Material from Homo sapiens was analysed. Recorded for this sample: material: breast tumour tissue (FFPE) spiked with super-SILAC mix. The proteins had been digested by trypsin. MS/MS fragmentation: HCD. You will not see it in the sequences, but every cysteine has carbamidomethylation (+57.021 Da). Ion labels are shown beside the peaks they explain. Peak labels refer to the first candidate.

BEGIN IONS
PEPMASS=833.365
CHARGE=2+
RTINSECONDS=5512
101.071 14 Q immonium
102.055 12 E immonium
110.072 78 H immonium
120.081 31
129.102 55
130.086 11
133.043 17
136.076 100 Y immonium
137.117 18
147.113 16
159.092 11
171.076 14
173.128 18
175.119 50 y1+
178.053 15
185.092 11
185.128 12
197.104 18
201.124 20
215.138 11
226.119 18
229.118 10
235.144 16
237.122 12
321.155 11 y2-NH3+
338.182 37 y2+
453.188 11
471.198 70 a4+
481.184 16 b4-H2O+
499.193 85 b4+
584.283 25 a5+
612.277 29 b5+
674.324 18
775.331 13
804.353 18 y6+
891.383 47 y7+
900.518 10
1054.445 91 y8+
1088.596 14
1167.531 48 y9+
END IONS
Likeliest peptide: (pyro)-QYSHLYSSYSEYR
Confidence: 99%
Molecular formula: C76H100N18O25; Theoretical neutral mass: 1664.7107 Da; Cleavages seen: 6 of 12; Protein: Hemicentin-1 (HMCN1, Q96RW7); Location: 5390-5402; Organism: Homo sapiens; Neutral mass: 1664.715 Da; Order taken from the database: Q1-H4, S8-E11